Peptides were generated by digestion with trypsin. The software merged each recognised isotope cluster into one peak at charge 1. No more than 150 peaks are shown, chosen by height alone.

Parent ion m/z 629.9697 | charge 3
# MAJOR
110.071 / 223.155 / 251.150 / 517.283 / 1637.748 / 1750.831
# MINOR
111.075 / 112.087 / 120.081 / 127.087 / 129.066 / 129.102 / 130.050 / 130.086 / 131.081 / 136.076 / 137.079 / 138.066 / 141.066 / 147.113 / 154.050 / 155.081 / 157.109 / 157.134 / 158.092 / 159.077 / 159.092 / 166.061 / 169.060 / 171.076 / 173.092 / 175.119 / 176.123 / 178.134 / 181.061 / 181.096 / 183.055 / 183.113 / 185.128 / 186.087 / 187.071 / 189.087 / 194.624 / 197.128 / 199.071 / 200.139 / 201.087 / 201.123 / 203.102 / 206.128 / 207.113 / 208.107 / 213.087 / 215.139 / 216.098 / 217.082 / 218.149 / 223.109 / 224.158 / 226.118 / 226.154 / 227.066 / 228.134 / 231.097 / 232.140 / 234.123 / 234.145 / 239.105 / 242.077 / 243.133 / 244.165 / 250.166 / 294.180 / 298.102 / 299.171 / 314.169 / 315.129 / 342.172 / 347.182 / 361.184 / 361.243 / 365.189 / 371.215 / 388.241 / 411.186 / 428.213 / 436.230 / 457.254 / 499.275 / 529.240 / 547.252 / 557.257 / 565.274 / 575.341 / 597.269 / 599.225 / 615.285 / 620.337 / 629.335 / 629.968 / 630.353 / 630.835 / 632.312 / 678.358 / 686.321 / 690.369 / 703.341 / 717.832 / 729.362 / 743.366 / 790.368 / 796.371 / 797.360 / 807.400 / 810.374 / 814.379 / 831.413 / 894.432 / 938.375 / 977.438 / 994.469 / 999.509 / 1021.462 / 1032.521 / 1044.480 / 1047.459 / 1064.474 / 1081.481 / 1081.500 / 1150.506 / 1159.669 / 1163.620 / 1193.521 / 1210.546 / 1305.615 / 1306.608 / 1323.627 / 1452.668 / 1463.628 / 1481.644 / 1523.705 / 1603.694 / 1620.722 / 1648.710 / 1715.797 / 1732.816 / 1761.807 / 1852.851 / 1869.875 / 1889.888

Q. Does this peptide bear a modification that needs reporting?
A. No, none.

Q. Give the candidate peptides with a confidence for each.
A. {"HLNAELESYQADEGRR": "very high"}

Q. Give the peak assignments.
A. 175.119 = y1, 388.241 = y3, 194.624 = y3++, 517.283 = y4, 632.312 = y5, 703.341 = y6, 831.413 = y7, 994.469 = y8, 1081.500 = y9, 1210.546 = y10, 1323.627 = y11, 1452.668 = y12, 1523.705 = y13, 1637.748 = y14, 1750.831 = y15, 251.150 = b2, 365.189 = b3, 436.230 = b4, 565.274 = b5, 678.358 = b6, 807.400 = b7, 894.432 = b8, 157.109 = y1-H2O, 158.092 = y1-NH3, 371.215 = y3-NH3, 499.275 = y4-H2O, 615.285 = y5-NH3, 814.379 = y7-NH3, 977.438 = y8-NH3, 1064.474 = y9-NH3, 1193.521 = y10-NH3, 1305.615 = y11-H2O, 717.832 = y12-H2O++, 1620.722 = y14-NH3, 810.374 = y14-H2O++, 1732.816 = y15-H2O, 347.182 = b3-H2O, 790.368 = b7-NH3, 223.155 = a2, 629.968 = prec+++, 159.077 = AD-CO internal, 173.092 = AE-CO internal, 186.087 = NA internal, 187.071 = AD internal, 189.087 = ES-CO internal, 199.071 = ES-H2O internal, 200.139 = LN-CO internal, 201.087 = AE internal, 215.139 = EL-CO internal, 217.082 = ES internal, 228.134 = LN internal, 243.133 = EL internal, 299.171 = LNA internal, 314.169 = AEL internal, 315.129 = NAE internal, 428.213 = LNAE internal, 110.071 = imm H, 112.087 = imm R-NH3, 136.076 = imm Y, 111.075 = imm H isotope, 137.079 = imm Y isotope, 176.123 = y1 isotope, 224.158 = a2 isotope, 1306.608 = y11-H2O isotope